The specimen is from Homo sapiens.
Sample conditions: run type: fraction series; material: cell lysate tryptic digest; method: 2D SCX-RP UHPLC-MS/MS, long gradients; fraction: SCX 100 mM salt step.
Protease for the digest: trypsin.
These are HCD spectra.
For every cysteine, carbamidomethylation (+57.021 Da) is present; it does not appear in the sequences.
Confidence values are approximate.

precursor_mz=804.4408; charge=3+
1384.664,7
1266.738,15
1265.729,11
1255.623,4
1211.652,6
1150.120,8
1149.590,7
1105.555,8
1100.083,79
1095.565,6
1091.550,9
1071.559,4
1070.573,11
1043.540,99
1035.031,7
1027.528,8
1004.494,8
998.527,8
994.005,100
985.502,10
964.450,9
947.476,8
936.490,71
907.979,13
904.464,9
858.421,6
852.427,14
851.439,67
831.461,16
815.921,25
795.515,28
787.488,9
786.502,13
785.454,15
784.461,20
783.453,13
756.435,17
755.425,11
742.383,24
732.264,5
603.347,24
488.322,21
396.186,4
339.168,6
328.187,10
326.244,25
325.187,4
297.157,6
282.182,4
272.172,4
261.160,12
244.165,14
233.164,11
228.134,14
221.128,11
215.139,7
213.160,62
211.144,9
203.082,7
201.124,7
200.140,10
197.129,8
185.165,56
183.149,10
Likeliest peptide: LVIVDGIAFPFRHDLDDLSLR (confident, 99%)
PTMs: none
Formula: C111H175N29O31
Bond coverage: 11 of 20
Peak labels: y4 = 488.322, y5 = 603.347, y7 = 831.461, y12^2+ = 742.383, y13^2+ = 815.921, y14^2+ = 851.439, y15^2+ = 907.979, y16^2+ = 936.490, y17^2+ = 994.005, y18^2+ = 1043.540, y19^2+ = 1100.083, b2 = 213.160, b3 = 326.244, y18-17^2+ = 1035.031, a2 = 185.165, internal LS = 201.124, internal IVD = 328.187